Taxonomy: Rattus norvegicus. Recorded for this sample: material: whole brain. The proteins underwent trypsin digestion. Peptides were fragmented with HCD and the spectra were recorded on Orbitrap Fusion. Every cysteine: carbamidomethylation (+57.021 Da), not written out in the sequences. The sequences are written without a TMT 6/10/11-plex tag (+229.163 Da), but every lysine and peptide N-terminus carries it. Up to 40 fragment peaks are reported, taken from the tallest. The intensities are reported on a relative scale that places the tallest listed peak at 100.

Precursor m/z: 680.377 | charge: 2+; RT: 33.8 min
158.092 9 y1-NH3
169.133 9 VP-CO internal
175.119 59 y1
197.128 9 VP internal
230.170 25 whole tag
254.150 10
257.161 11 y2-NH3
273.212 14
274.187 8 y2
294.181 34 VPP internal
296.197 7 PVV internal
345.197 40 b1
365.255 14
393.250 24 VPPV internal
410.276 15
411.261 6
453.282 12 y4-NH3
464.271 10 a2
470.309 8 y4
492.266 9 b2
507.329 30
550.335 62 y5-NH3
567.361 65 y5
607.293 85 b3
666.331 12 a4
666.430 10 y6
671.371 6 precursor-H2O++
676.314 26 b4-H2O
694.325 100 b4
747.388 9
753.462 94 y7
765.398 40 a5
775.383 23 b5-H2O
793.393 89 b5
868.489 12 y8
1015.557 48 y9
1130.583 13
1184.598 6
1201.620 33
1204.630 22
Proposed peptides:
- DFDSVPPVVR [99%]
Theoretical neutral mass: 1358.7397 Da; Explained intensity: 85%; Bonds covered: 8 of 9; Protein: Complement C3 (C3, P01026); Location: 1245-1254; Protein's organism: Rattus norvegicus; Precursor neutral mass: 1358.739 Da; Order not fixed by the main ion series: P7-V8